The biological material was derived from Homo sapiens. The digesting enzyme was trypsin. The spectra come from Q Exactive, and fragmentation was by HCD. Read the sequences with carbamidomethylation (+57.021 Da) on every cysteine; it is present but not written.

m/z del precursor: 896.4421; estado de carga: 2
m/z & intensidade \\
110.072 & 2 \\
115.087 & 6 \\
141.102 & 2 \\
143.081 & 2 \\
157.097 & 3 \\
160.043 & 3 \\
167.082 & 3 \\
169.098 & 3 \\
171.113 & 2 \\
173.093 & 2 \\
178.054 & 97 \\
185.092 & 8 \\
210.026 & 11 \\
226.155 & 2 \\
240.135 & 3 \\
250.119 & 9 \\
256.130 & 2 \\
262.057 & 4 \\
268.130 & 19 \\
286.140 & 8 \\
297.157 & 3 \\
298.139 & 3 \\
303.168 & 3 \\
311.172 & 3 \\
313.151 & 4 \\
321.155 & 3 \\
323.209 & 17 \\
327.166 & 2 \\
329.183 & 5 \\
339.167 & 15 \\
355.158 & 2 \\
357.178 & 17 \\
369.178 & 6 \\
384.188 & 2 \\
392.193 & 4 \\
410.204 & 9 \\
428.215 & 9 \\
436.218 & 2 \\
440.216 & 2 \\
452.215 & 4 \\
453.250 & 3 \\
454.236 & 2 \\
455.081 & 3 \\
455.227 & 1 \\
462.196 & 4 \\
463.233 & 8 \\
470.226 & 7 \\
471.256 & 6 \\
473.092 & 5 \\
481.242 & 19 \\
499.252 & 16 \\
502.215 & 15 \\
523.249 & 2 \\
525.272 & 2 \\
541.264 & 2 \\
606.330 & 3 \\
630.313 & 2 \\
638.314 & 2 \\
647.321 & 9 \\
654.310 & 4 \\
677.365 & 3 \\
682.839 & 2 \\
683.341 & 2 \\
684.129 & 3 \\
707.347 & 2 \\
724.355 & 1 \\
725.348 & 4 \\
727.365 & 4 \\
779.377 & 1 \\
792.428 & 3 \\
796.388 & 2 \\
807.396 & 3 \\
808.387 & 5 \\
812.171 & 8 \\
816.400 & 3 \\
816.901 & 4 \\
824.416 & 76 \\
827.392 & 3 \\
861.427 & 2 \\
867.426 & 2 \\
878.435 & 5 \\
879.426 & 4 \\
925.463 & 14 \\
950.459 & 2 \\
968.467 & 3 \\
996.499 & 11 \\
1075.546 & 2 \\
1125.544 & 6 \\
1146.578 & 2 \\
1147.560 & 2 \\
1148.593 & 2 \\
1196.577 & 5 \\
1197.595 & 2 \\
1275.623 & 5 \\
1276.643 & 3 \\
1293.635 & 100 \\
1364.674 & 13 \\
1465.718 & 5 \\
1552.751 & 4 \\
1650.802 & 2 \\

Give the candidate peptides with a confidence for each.
AAPSTAPAEATPPKPGEAE 0.99

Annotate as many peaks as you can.
y13	1293.635
y8	824.416
b6-H2O	481.242
internal PST-H2O	268.130
internal APST	357.178
internal PPK	323.209
b6	499.252
y5	502.215
y9	925.463
y14	1364.674
y10	996.499
y13^2	647.321
b5	428.215
b5-H2O	410.204
y9^2	463.233
internal PST	286.140
internal PS	185.092
internal PAEAT	470.226
a6	471.256
y11	1125.544
a2	115.087
internal APAE	369.178
y12	1196.577
y15	1465.718
y13-H2O	1275.623
y7	727.365
y17-H2O^2 iso1	816.901
y16	1552.751
internal PAE	298.139
y17-H2O^2	816.400
internal PPKPGE	606.330
internal AP	169.098
y8-NH3	807.396
b3	240.135
b11	968.467
internal PS-CO	157.097
internal PS-H2O	167.082
y6	630.313
b11-H2O	950.459
y14^2 iso1	683.341
y14^2	682.839
internal PSTAPA	525.272
b2	143.081
b10	867.426
y13-H2O^2	638.314
internal PK	226.155
b4	327.166
internal AP-CO	141.102
internal APS	256.130
b9	796.388
internal TA	173.093
y15-H2O^2	724.355

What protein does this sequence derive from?
BAG family molecular chaperone regulator 3 (BAG3, O95817), residues 396 to 414.

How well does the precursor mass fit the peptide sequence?
The error is +0.6 ppm relative to the theoretical m/z of 896.4416.

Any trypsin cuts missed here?
Zero.

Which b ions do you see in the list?
b2, b3, b4, b5, b6, b9, b10 and b11.